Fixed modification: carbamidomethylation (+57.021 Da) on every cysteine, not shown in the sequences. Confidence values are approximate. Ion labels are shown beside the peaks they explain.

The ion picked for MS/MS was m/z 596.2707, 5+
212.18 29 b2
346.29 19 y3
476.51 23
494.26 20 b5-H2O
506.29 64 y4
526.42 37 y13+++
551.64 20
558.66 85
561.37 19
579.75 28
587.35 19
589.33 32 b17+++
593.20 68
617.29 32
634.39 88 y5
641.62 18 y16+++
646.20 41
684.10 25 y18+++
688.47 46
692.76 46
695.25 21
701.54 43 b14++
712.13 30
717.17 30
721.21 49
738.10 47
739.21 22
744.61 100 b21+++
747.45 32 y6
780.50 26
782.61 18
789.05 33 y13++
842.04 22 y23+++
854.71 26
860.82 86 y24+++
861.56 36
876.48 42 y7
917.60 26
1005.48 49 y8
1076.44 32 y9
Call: PNWGGGAKCGACGKTVYHAEEIQCNGR (confidence 0.99)
Mods: only the fixed ones
Chemical formula: C123H189N41O40S3
Calculated monoisotopic mass: 2976.3178 Da
Explained intensity: 50%
Bond coverage: 14 of 26
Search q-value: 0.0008
Precursor neutral mass: 2976.317 Da
Order taken from the database: P1-N2, G5-C9, G10-A11, C12-K14, T15-Y17, N25-R27

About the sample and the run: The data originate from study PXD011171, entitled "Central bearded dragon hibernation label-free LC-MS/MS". The specimen is from Pogona vitticeps. The proteins had been digested by trypsin. The data come from Orbitrap Fusion Lumos. Fragment m/z values are accurate only to about 0.5.